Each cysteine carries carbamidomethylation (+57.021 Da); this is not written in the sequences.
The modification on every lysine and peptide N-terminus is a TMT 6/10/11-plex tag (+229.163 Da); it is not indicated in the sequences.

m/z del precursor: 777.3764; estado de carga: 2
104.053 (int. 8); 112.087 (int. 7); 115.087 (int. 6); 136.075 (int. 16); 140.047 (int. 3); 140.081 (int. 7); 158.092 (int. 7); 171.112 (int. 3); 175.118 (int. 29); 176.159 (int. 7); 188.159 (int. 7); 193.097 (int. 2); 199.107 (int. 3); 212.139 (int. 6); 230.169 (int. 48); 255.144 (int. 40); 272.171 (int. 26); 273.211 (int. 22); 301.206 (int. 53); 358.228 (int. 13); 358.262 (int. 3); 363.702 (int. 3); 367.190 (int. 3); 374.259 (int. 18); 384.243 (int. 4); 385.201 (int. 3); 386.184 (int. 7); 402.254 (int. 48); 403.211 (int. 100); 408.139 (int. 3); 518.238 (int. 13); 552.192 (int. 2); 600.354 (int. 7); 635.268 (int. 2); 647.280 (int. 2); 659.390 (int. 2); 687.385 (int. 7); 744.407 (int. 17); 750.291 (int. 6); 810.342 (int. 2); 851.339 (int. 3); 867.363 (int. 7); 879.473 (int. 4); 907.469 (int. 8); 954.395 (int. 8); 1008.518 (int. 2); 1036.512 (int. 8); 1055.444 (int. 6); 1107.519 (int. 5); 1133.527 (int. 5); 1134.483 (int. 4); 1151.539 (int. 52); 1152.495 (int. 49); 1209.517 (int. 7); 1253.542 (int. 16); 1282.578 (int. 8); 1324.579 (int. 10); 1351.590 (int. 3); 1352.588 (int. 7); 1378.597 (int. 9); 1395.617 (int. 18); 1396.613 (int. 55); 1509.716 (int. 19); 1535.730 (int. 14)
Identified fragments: 175.12 (y1 +R), 272.17 (y2 +P), 403.21 (y3 +M), 518.24 (y4 +D), 647.28 (y5 +E), 810.34 (y6 +Y), 867.36 (y7 +G), 954.40 (y8 +S), 1055.44 (y9 +T), 1152.50 (y10 +P), 1253.54 (y11 +T), 301.21 (b1 +A), 402.25 (b2 +T), 600.35 (b4 +PT), 687.39 (b5 +S), 744.41 (b6 +G), 907.47 (b7 +Y), 1036.51 (b8 +E), 1151.54 (b9 +D), 1282.58 (b10 +M), 158.09 (y1-NH3), 255.14 (y2-NH3), 385.20 (y3-H2O), 386.18 (y3-NH3), 1134.48 (y10-H2O), 384.24 (b2-H2O), 1133.53 (b9-H2O), 273.21 (a1), 374.26 (a2), 659.39 (a5), 879.47 (a7), 1008.52 (a8), 171.11 (int. TP-CO), 199.11 (int. TP), 408.14 (int. YED), 635.27 (int. PTSGYE), 104.05 (M immonium), 112.09 (R-NH3 immonium), 136.08 (Y immonium), 230.17 (intact tag)
Best match: ATPTSGYEDMPR
Match confidence: confident, 99%
Could also be: none
Mods: only the fixed ones
Calculated mass: 1552.7394 Da
Source protein: ZP domain-containing protein (NEMVEDRAFT_v1g245496, A7SIJ9)
Observed mass: 1552.738 Da
Residues whose order the peaks leave open: none

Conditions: Taxonomy: Nematostella vectensis. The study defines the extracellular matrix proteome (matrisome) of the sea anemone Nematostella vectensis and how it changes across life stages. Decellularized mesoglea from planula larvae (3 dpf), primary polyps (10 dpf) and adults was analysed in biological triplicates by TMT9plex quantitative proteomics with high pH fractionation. Conditions of this sample: material: decellularized mesoglea (extracellular matrix). The protease used was trypsin. Measured on Q Exactive.